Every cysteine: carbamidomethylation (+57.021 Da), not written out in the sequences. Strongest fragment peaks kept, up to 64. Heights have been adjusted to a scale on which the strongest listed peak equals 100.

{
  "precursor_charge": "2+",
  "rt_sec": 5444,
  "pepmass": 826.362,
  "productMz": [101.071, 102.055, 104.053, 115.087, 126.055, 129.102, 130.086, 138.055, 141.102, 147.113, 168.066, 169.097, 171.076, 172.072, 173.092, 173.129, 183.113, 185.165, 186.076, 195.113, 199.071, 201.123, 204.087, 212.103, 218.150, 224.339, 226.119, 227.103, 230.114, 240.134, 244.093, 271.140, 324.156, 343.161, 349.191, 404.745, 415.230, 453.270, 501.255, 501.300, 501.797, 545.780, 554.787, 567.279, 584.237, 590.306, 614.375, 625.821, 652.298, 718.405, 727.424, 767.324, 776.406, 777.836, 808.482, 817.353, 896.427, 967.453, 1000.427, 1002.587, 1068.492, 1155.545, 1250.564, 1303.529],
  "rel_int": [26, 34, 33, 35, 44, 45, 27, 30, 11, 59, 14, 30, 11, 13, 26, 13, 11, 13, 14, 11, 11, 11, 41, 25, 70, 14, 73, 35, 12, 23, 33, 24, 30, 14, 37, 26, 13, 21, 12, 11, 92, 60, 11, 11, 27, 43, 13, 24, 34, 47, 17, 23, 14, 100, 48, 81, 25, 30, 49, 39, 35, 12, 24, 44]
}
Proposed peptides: {"PPEMETSLDSSEMAK": "very high, 99%"}
PTMs: none | Elemental formula: C67H110N16O28S2 | Explained intensity: 39% | Protein match: Remodeling and spacing factor 1 (RSF1, Q96T23) | Precursor neutral mass: 1650.709 Da
What each peak is: y14^2+ 777.84, precursor-H2O^2+ 817.35, y2 218.15, y1 147.11, b9 1000.43, y1-H2O 129.10, b12 1303.53, y3 349.19, y10 1068.49, immonium E 102.06, y6 652.30, immonium M 104.05, b3 324.16, y1-NH3 130.09, b5 584.24, y7 767.32, y2-NH3 201.12, b2 195.11

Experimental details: The sample material stems from Homo sapiens. Experimental condition: material: cells; strain: 143B.TK- and its rho0 derivative (mixed); method: SILAC labelling, Q Exactive; silac mix: rho0 cells versus parental 143B.TK- cells. Dissociation method: HCD.